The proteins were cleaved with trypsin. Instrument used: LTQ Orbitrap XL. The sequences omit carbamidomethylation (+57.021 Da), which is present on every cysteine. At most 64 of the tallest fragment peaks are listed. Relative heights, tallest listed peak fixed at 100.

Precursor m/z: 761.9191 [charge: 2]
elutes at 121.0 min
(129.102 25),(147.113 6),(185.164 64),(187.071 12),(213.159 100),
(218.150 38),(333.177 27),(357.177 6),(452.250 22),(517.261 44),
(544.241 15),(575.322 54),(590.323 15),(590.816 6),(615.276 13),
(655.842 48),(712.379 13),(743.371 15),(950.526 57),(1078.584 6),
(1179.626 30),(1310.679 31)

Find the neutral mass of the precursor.
Taking the proton mass 1.00728 off the m/z and then multiplying by 2 gives 1521.824 Da.

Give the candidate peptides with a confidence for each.
VLMTQGEALKGFTK (99%)

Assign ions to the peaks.
147.113 -> y1 +K, 452.250 -> y4 +GFT, 950.526 -> y9, 1078.584 -> y10 +Q, 1179.626 -> y11 +T, 590.323 -> y11++, 1310.679 -> y12 +M, 655.842 -> y12++, 712.379 -> y13++ +L, 213.159 -> b2 +VL, 129.102 -> y1-H2O, 185.164 -> a2, 187.071 -> internal GE

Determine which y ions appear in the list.
y1, y4, y9, y10, y11, y12 and y13.

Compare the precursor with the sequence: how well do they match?
The theoretical m/z is 761.9185, which gives an error of +0.8 ppm.